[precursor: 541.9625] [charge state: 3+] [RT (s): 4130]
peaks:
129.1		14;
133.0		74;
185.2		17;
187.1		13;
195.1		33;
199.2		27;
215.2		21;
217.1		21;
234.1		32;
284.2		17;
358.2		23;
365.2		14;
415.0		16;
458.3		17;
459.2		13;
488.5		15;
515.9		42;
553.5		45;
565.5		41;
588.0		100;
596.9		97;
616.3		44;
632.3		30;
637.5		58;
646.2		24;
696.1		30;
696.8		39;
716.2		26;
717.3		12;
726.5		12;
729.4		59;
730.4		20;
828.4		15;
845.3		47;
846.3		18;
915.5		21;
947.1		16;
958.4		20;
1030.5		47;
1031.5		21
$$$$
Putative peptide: ILDDLRHLESVVTN - confident, 99%
Modified residues: none; Calculated mass: 1622.8628 Da; Precursor mass error: +1.8 ppm; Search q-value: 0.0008; Specificity: one end was not made by the enzyme; Order taken from the database: I1-R6, H7-E9
Assignments: 133.0 [y1], 199.2 [a2], 217.1 [y2-NH3], 234.1 [y2], 553.5 [b9++], 588.0 [b10-H2O++], 596.9 [b10++], 637.5 [b11-H2O++], 646.2 [b11++], 696.1 [b12++], 726.5 [b6]

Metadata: The protease here was trypsin. Instrument = Orbitrap Fusion; fragmentation = HCD. MS2 resolution: low (0.5 m/z tolerance).